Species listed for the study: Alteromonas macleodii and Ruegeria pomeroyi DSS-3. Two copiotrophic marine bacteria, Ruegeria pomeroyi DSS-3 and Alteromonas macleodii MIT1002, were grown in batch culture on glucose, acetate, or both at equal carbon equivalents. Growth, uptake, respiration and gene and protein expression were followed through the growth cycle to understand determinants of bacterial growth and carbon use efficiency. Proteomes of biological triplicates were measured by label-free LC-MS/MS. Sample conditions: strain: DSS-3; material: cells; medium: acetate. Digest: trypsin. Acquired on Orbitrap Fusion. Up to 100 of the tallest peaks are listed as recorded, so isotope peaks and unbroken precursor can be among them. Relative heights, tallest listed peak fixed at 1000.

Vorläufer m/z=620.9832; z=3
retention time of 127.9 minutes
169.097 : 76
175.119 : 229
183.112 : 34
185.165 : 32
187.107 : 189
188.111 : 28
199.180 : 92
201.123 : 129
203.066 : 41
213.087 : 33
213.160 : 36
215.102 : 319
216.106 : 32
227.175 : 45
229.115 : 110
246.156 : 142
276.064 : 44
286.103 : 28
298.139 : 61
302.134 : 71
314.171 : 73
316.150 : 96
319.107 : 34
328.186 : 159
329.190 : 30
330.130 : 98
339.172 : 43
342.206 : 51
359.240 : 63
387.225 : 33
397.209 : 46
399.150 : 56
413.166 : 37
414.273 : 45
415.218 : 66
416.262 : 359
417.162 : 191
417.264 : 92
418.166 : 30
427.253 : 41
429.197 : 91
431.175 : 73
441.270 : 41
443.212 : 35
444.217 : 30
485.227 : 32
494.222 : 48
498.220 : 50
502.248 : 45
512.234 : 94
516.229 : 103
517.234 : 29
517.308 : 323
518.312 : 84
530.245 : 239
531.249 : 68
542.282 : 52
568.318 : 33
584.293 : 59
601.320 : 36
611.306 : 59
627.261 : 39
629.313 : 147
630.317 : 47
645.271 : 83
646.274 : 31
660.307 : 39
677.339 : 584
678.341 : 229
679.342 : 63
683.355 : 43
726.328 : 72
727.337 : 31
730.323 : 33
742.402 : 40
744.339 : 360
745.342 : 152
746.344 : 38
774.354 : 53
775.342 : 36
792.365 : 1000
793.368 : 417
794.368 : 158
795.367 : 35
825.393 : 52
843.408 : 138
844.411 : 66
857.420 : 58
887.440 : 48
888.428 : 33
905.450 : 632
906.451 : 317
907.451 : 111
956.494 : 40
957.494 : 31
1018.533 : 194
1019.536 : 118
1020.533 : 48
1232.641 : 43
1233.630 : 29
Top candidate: VDLSDVDVLLDC[Carbamidomethyl]TGIAR 0.99
PTMs: carbamidomethylation on C12; Molecular formula: C78H133N21O29S; Mass error: -1.1 ppm; Share of listed intensity explained: 88%; Bonds covered: 15 of 16; Protein: Glyceraldehyde-3-phosphate dehydrogenase, type I (gap-2, Q5LV27); Neutral mass: 1859.928 Da
Interpreted peaks:
- 175.119: y1
- 183.112: internal LS-H2O
- 185.165: internal VL-CO
- 187.107: a2
- 188.111: a2 isotope
- 199.180: internal LL-CO
- 201.123: internal LS
- 203.066: internal SD
- 213.160: internal VL
- 215.102: b2
- 216.106: b2 isotope
- 227.175: internal LL
- 246.156: y2
- 276.064: internal DC[Carbamidomethyl]
- 298.139: internal DLS-H2O
- 302.134: internal SDV
- 314.171: internal VDV
- 316.150: internal DLS
- 319.107: internal C[Carbamidomethyl]TG
- 328.186: b3
- 329.190: b3 isotope
- 330.130: internal DVD
- 339.172: y6++
- 359.240: y3
- 387.225: a4
- 397.209: b4-H2O
- 415.218: b4
- 416.262: y4
- 417.162: internal SDVD
- 417.264: y4 isotope
- 418.166: internal SDVD isotope
- 427.253: internal VDVL
- 429.197: internal DVDV
- 431.175: internal DLSD
- 441.270: internal DVLL
- 502.248: a5
- 512.234: b5-H2O
- 517.308: y5
- 518.312: y5 isotope
- 530.245: b5
- 531.249: b5 isotope
- 601.320: a6
- 611.306: b6-H2O
- 629.313: b6
- 630.317: b6 isotope
- 660.307: y6-NH3
- 677.339: y6
- 678.341: y6 isotope
- 679.342: y6 2nd isotope
- 726.328: b7-H2O
- 727.337: b7-H2O isotope
- 744.339: b7
- 745.342: b7 isotope
- 746.344: b7 2nd isotope
- 774.354: y7-H2O
- 775.342: y7-NH3
- 792.365: y7
- 793.368: y7 isotope
- 794.368: y7 2nd isotope
- 795.367: y7 3rd isotope
- 825.393: b8-H2O
- 843.408: b8
- 844.411: b8 isotope
- 887.440: y8-H2O
- 888.428: y8-NH3
- 905.450: y8
- 906.451: y8 isotope
- 907.451: y8 2nd isotope
- 956.494: b9
- 957.494: b9 isotope
- 1018.533: y9
- 1019.536: y9 isotope
- 1020.533: y9 2nd isotope